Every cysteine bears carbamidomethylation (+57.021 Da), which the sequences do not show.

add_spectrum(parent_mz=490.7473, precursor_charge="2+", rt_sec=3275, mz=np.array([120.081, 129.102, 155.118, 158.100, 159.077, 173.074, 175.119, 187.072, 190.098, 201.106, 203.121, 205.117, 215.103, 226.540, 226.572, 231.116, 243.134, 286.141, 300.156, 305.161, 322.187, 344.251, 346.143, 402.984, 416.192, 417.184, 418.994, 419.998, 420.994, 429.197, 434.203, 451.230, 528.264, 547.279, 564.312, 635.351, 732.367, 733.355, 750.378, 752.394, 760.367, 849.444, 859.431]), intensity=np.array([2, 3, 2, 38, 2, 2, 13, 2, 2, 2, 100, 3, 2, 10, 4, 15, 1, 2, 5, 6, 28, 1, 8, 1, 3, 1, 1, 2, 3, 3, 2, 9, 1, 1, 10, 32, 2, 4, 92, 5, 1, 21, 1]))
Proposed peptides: {"MVDAIEFR": "very high"}
Mods: none
Precursor mass error: +0.4 ppm
Bond coverage: 7 of 7
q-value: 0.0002
Source protein: Ornithine carbamoyltransferase (SAMN02745226_01553, A0A1M7T590)
Position in protein: 101-108
Species: Fervidobacterium gondwanense
Observed mass: 979.480 Da
Fragment matches: 175.119 [y1], 322.187 [y2], 451.230 [y3], 564.312 [y4], 635.351 [y5], 750.378 [y6], 849.444 [y7], 231.116 [b2], 346.143 [b3], 417.184 [b4], 305.161 [y2-NH3], 434.203 [y3-NH3], 732.367 [y6-H2O], 733.355 [y6-NH3], 203.121 [a2], 159.077 [DA-CO internal], 187.072 [DA internal], 215.103 [VD internal], 243.134 [IE internal], 286.141 [VDA internal], 300.156 [DAI internal], 429.197 [DAIE internal], 120.081 [F immonium]

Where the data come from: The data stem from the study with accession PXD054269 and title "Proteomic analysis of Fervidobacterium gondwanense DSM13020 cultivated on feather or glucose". Source organism: Fervidobacterium gondwanense DSM 13020. The study asks which enzymes thermophilic Fervidobacterium strains use to degrade feather keratin, comparing cells grown on chicken feather or glucose as sole carbon source. This dataset covers the non-keratinolytic strain F. gondwanense DSM 13020, used as a negative control, with both cellular proteome and exoproteome analysed by label-free shotgun proteomics. Proteins extracted by bead-beating, short SDS-PAGE migration, single band excised, cysteine alkylation, trypsin digestion; peptides analysed on Orbitrap Exploris 480 in data-dependent mode; spectral counting quantification. The protease here was trypsin. Spectra from Orbitrap Exploris 480.